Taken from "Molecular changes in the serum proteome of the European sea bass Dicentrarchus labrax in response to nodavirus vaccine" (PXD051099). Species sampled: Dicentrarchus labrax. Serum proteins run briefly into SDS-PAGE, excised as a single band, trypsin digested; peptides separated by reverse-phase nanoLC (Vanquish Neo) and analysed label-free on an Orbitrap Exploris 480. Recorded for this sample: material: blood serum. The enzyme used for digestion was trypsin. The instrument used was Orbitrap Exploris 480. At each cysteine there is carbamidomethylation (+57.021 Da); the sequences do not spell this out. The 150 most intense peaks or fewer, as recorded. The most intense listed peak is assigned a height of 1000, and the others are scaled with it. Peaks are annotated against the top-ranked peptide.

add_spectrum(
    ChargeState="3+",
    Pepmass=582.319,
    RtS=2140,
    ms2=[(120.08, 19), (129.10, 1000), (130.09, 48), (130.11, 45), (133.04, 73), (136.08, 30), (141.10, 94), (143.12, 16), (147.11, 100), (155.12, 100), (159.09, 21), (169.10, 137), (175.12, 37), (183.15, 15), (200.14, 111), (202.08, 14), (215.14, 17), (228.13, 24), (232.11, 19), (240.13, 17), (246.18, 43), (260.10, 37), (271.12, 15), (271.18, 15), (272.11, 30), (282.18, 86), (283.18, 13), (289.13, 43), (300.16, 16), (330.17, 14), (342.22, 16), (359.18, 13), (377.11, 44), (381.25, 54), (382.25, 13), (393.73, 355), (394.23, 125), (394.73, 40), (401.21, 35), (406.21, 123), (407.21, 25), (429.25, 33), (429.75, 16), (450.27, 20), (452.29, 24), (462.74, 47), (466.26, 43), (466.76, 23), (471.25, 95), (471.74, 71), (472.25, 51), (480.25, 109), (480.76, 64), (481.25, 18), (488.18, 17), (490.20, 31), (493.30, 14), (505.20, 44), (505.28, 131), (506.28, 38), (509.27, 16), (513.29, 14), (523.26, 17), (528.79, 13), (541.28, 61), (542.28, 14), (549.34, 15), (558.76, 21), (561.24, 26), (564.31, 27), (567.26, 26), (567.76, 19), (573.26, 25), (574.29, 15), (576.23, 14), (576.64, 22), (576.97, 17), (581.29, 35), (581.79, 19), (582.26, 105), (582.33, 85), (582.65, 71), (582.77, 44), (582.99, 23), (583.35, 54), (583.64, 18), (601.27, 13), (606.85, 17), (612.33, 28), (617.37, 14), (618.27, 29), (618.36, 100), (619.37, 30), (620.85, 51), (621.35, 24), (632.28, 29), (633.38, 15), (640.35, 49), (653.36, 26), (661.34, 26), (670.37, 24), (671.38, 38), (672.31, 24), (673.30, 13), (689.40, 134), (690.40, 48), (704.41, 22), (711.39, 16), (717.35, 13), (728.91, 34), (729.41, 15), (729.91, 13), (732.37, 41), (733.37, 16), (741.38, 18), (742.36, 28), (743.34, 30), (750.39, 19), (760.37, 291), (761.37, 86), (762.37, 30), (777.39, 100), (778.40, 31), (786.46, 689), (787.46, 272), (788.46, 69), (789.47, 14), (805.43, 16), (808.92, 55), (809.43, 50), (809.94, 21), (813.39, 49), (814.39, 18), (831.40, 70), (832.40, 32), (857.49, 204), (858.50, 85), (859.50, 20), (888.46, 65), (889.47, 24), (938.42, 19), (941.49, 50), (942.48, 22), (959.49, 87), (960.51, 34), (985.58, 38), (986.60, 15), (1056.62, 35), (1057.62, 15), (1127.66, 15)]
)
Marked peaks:
- y(1) +K, 147.11
- y(2) +V, 246.18
- y(3) +C, 406.21
- y(4) +V, 505.28
- y(5) +I, 618.36
- y(6) +A, 689.40
- y(7) +P, 786.46
- y(7)²⁺, 393.73
- y(8) +A, 857.49
- y(8)²⁺, 429.25
- y(9) +K, 985.58
- y(9)²⁺, 493.30
- y(10) +A, 1056.62
- y(11) +A, 1127.66
- y(14)²⁺ +TDL, 728.91
- y(15)²⁺ +C, 808.92
- b(2) +KC, 289.13
- b(4) +TD, 505.20
- b(7) +LAA, 760.37
- b(8) +K, 888.46
- b(9) +A, 959.49
- b(9)²⁺, 480.25
- b(13)²⁺, 670.37
- b(14)²⁺ +C, 750.39
- y(1)-H2O, 129.10
- y(1)-NH3, 130.09
- b(2)-H2O, 271.12
- b(2)-NH3, 272.11
- b(4)-NH3, 488.18
- b(6)-NH3, 672.31
- b(7)-NH3, 743.34
- b(9)-H2O, 941.49
- b(9)-H2O²⁺, 471.25
- b(9)-NH3²⁺, 471.74
- b(12)-NH3²⁺, 612.33
- b(14)-H2O²⁺, 741.38
- a(7), 732.37
- precursor-NH3³⁺, 576.64
- int. AP-CO, 141.10
- int. AP, 169.10
- int. AK, 200.14
- int. VC-CO, 232.11
- int. APA, 240.13
- int. VC, 260.10
- int. AAK, 271.18
- int. PAI, 282.18
- int. DLA, 300.16
- int. TDL, 330.17
- int. AAKA, 342.22
- int. VCV, 359.18
- int. CTD, 377.11
- int. PAIV, 381.25
- int. CTDL, 490.20
- imm C(cam), 133.04
- y(1)-H2O isotope, 130.11
- int. PAI isotope, 283.18
- int. PAIV isotope, 382.25
- y(7)²⁺ isotope, 394.23
- y(7)²⁺ 2nd isotope, 394.73
- y(3) isotope, 407.21
- y(8)²⁺ isotope, 429.75
- b(9)-NH3²⁺ isotope, 472.25
- b(9)²⁺ isotope, 480.76
- y(4) isotope, 506.28
- y(5) isotope, 619.37
- b(6)-NH3 isotope, 673.30
- y(6) isotope, 690.40
- y(14)²⁺ isotope, 729.41
- y(14)²⁺ 2nd isotope, 729.91
- a(7) isotope, 733.37
- b(7) isotope, 761.37
- b(7) 2nd isotope, 762.37
- y(7) isotope, 787.46
- y(7) 2nd isotope, 788.46
- y(7) 3rd isotope, 789.47
- y(15)²⁺ isotope, 809.43
- y(15)²⁺ 2nd isotope, 809.94
- y(8) isotope, 858.50
- y(8) 2nd isotope, 859.50
- b(9)-H2O isotope, 942.48
- y(10) isotope, 1057.62
Rank 1: KCTDLAAKAPAIVCVK, very strong, 99%
Modifications: only the fixed ones
Theoretical neutral mass: 1743.9375 Da
Explained intensity: 75%
Measured neutral mass: 1743.935 Da
Residues the ladder does not order: T3-D4